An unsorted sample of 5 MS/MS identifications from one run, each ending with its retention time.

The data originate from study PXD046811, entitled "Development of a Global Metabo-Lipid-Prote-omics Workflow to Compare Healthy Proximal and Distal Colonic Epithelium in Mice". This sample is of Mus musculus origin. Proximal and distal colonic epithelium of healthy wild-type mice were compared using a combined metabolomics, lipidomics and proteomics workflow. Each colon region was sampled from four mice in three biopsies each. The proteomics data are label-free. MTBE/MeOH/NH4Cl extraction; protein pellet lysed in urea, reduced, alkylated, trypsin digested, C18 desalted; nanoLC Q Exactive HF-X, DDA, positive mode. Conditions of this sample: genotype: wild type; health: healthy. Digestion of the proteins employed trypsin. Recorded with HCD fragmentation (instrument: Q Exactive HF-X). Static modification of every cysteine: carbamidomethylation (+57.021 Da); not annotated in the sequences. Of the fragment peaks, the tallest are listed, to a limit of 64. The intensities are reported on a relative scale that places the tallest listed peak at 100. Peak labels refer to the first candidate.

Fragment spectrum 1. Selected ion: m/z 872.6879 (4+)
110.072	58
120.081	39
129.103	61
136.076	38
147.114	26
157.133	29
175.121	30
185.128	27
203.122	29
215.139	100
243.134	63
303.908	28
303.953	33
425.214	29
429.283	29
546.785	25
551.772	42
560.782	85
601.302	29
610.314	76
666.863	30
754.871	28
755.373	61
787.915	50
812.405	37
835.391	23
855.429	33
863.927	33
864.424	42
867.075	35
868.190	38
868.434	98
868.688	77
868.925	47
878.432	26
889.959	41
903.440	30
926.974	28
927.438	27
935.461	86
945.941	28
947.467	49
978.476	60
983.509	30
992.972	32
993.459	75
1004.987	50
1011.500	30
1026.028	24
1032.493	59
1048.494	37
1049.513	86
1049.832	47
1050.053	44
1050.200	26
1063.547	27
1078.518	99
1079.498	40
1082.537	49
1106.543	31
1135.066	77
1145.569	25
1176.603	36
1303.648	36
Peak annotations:
110.072  Imm-H
120.081  Imm-F
136.076  Imm-Y
157.133  internal-LA-CO
175.121  y1
185.128  internal-LA
215.139  a2
243.134  b2
425.214  y3
551.772  b10-H2O^2
560.782  b10^2
601.302  b11-H2O^2
610.314  b11^2
666.863  b12^2
855.429  b15^2
868.190  precursor-H2O^4
868.434  precursor-NH3^4
868.688  precursor-NH3^4+i
878.432  y8
889.959  y17^2
935.461  y9
947.467  y18^2
978.476  y27^3
983.509  b9
1004.987  y19^2
1011.500  y28^3
1049.513  y29^3
1063.547  y10
1078.518  y20^2
1082.537  y30^3
1135.066  y21^2
Best match: EIVNVGHSFHVIFDDSSNQSVLKGGPLADSYR
How sure: 99%
RT (min): 94.2

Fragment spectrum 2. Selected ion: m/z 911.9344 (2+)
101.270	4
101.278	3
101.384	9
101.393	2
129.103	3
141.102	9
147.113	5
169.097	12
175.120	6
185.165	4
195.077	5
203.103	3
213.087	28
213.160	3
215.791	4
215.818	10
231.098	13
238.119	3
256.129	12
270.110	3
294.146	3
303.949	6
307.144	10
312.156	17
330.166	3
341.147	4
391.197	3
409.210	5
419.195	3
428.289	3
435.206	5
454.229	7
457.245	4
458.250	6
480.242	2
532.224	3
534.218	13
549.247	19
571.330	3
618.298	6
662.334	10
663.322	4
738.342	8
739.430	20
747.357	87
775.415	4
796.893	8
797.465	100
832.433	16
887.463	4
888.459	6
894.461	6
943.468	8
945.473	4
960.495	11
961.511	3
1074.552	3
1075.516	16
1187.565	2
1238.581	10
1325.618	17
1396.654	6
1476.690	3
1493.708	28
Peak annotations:
129.103  y1-H2O
141.102  internal-PA-CO
147.113  y1
169.097  internal-PA
203.103  a2
213.087  b2-H2O
231.098  b2
238.119  internal-PAS-H2O
256.129  internal-PAS
307.144  y2
312.156  b3-H2O
330.166  b3
409.210  b4-H2O
419.195  internal-PASY
435.206  y3
480.242  b5-H2O
532.224  y4-NH3
534.218  internal-PASYD
549.247  y4
662.334  y5
747.357  y13^2
775.415  y6
796.893  y14^2
832.433  y7
943.468  y8-NH3
960.495  y8
1075.516  y9
1238.581  y10
1325.618  y11
1396.654  y12
1476.690  y13-NH3
1493.708  y13
Best match: ETVPASYDQGLLNQCK
How sure: 99%
RT (min): 67.3

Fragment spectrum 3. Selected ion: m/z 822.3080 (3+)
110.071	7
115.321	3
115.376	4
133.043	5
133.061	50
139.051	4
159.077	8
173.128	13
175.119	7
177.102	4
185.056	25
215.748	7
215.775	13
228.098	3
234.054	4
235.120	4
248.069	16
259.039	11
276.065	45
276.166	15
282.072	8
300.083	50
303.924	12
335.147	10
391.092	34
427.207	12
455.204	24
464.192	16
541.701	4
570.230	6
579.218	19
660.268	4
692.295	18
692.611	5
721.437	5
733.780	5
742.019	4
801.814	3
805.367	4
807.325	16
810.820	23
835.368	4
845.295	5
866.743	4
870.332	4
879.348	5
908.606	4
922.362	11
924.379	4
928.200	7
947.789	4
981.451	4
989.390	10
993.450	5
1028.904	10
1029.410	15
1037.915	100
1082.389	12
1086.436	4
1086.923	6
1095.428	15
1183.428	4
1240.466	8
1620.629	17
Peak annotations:
110.071  Imm-H
133.043  Imm-C(cam)
159.077  internal-GT
175.119  y1
235.120  internal-HP
248.069  a2
276.065  b2
335.147  y2
391.092  b3
455.204  internal-PGYH
464.192  y3
541.701  y8^2
579.218  y4
692.295  y5
733.780  y12^2
801.814  y14-H2O^2
807.325  y6
810.820  y14^2
845.295  b7
870.332  y15-H2O^2
879.348  y15^2
922.362  y7
989.390  y17^2
1028.904  y18-H2O^2
1029.410  y18-NH3^2
1037.915  y18^2
1082.389  y8
1086.436  y19-H2O^2
1086.923  y19-NH3^2
1095.428  y19^2
1183.428  y9
1240.466  y10
1620.629  y14
Best match: DCDPGYHPGPEGTCDDIDECR
How sure: 99%
RT (min): 50.0

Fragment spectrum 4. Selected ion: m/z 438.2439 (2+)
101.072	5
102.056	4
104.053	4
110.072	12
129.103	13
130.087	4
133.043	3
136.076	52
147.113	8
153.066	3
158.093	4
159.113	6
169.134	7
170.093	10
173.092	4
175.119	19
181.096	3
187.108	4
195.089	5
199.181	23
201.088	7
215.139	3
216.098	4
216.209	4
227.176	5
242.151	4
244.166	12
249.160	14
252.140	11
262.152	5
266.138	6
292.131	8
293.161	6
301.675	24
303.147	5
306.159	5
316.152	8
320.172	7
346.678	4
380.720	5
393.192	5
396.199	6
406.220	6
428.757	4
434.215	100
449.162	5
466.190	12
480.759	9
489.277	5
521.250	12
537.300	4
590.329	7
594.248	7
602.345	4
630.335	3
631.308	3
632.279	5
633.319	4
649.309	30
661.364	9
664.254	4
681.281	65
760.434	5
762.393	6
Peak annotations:
101.072  Imm-Q
104.053  Imm-M
158.093  y1-NH3
175.119  y1
199.181  a2
227.176  b2
262.152  y2
316.152  y5-H2O^2
393.192  y3
521.250  y4
632.279  y5-NH3
649.309  y5
762.393  y6
Best match: LLQQMSR
How sure: 99%
Probably mixed in: YRNPVSQCMR, 3+, precursor 437.54. Ions: y2 306.159, b2 320.172, b3 434.215, y3 466.190, y4 594.248, b5 630.335, y5 681.281
RT (min): 40.5

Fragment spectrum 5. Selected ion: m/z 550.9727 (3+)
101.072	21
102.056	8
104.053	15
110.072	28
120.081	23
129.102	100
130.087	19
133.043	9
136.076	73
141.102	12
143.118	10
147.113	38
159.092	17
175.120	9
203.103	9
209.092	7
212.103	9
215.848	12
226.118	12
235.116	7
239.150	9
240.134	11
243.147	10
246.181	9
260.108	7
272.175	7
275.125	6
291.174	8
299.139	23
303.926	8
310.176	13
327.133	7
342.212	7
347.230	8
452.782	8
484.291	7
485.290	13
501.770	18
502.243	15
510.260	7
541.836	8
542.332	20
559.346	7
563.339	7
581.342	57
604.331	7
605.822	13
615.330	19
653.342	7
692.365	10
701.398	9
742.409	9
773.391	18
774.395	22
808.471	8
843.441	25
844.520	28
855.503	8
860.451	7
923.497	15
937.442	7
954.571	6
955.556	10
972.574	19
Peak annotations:
101.072  Imm-Q
110.072  Imm-H
129.102  y1-H2O
130.087  y1-NH3
133.043  Imm-C(cam)
147.113  y1
226.118  b2-NH3
243.147  b2
246.181  y2
291.174  y5^2
342.212  b3
347.230  y3
484.291  y4
502.243  b4
581.342  y5
615.330  b5
808.471  y7
843.441  b7
923.497  y8
Best match: NKVCLLDVQPHTVK
How sure: 99%
Probably mixed in: KQTALAELVK, 2+, precursor 550.84. Ions: b5 542.332, y5 559.346, b7 742.409, y8 844.520, y9 972.574
RT (min): 55.7